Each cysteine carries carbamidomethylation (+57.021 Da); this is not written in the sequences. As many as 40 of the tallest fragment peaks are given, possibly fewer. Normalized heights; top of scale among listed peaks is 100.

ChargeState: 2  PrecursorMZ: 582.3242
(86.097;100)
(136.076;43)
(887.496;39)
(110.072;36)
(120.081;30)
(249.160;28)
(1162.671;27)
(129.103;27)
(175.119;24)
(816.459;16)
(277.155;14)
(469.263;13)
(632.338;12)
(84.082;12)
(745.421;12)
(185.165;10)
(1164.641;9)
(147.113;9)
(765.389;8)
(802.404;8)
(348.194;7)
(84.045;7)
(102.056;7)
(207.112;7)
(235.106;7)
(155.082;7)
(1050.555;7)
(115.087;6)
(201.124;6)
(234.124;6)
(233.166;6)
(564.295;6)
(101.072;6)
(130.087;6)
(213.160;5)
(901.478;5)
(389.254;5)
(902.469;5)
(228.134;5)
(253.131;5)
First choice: LYAAIQDTLR (99%)
Modifications: none | Precursor error: -0.7 ppm | Share of listed intensity explained: 54% | Bonds covered: 7 of 9 | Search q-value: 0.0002 | Source protein: Formamidopyrimidine-DNA glycosylase-like protein (fpg1, A0ABY3YVV0) | Residues: 210-219 | Organism: Streptomyces rimosus | Residues whose order the peaks leave open: Q6-D7, T8-L9
Fragment ions:
86.097  imm. L/I
136.076  imm. Y
887.496  y_8
249.160  a_2
175.119  y_1
816.459  y_7
277.155  b_2
632.338  y_5
745.421  y_6
348.194  b_3
84.045  imm. Q-NH3
1050.555  y_9
101.072  imm. Q
389.254  y_3

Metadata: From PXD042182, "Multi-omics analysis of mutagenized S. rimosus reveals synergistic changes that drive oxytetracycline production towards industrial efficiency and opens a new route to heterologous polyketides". This sample is of Streptomyces rimosus subsp. rimosus origin. Experimental condition: material: cells. The enzyme used for digestion was trypsin. The mass spectrometer used for acquisition was Q Exactive HF. Fragment peaks have been charge-reduced to 1+ wherever their charge could be determined.